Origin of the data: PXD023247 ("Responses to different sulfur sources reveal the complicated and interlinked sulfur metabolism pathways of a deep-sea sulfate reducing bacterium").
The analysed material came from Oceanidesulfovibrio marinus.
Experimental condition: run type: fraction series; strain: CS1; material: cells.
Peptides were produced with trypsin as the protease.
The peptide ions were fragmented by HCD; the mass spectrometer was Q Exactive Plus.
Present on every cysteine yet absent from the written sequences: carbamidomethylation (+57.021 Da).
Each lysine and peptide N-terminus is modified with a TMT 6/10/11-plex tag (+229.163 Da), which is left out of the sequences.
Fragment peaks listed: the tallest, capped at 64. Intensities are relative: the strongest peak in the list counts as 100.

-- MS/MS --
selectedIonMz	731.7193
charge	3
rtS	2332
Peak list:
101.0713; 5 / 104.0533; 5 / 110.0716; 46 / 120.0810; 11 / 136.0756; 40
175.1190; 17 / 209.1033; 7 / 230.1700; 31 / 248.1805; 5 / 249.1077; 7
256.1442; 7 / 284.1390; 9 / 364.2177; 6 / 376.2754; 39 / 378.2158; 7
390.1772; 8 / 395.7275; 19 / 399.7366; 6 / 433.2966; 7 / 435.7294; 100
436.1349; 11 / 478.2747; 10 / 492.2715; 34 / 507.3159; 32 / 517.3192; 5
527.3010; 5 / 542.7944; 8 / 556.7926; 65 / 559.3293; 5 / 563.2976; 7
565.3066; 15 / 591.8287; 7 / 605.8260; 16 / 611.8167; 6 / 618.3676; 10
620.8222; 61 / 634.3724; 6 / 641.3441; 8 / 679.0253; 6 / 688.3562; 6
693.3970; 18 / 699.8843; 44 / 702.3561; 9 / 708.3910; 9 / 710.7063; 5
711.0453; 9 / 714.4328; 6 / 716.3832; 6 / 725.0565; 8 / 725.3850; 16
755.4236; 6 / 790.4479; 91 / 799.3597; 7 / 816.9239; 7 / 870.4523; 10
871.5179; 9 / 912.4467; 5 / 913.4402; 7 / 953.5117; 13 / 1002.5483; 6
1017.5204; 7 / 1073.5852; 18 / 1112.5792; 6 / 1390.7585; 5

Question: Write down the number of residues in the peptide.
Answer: Length: 14 residues.

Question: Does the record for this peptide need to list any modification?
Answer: No, there is none to report.

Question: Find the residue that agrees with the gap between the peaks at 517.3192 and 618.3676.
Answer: The residue matching the gap of 101.0484 is threonine (T), residue mass 101.0477.

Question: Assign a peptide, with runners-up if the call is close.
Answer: SVTTHDLEQYPWMK
Assignment confidence: 0.99

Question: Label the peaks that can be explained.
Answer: 376.2754 (y_1); 507.3159 (y_2); 693.3970 (y_3); 790.4479 (y_4); 395.7275 (y_4^2+); 953.5117 (y_5); 517.3192 (b_3); 618.3676 (b_4); 755.4236 (b_5); 378.2158 (b_5^2+); 870.4523 (b_6); 435.7294 (b_6^2+); 492.2715 (b_7^2+); 1112.5792 (b_8); 556.7926 (b_8^2+); 620.8222 (b_9^2+); 702.3561 (b_10^2+); 611.8167 (b_9-H2O^2+); 256.1442 (internal PW-CO); 284.1390 (internal PW); 101.0713 (immonium Q); 104.0533 (immonium M); 110.0716 (immonium H); 136.0756 (immonium Y); 230.1700 (cleaved tag)

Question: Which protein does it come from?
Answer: DUF3089 domain-containing protein (E8L03_10745, A0ABX6NFK3), residues 163 to 176 (not unique: other genes encoding it, 1).